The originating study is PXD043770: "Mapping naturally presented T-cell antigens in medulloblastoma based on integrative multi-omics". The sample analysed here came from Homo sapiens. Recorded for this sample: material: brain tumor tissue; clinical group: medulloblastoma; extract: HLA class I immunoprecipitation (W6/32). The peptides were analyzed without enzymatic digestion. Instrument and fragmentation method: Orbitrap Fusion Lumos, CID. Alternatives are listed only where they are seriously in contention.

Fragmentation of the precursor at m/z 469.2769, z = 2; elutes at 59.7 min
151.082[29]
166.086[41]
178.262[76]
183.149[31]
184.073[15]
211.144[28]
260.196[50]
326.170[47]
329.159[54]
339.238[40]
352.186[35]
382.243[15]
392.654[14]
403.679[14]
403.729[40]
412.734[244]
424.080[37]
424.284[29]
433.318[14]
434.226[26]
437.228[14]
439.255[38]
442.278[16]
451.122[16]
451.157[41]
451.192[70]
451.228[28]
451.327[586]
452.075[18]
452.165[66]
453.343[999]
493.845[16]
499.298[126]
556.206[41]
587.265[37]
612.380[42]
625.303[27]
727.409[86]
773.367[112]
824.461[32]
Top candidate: LPDLGGPRL (0.99)
Modified residues: none; Theoretical neutral mass: 936.5393 Da; Bonds covered: 6 of 8; Source protein: KN motif and ankyrin repeat domain-containing protein 3 (KANK3, Q6NY19); Location: 10-18; Protein's organism: Homo sapiens; Residues whose order the peaks leave open: G6-R8
Annotation:
mz,ion
442.28,y4
499.30,y5
612.38,y6
727.41,y7
824.46,y8
412.73,y8++
211.14,b2
326.17,b3
439.26,b4
403.73,b8++
183.15,a2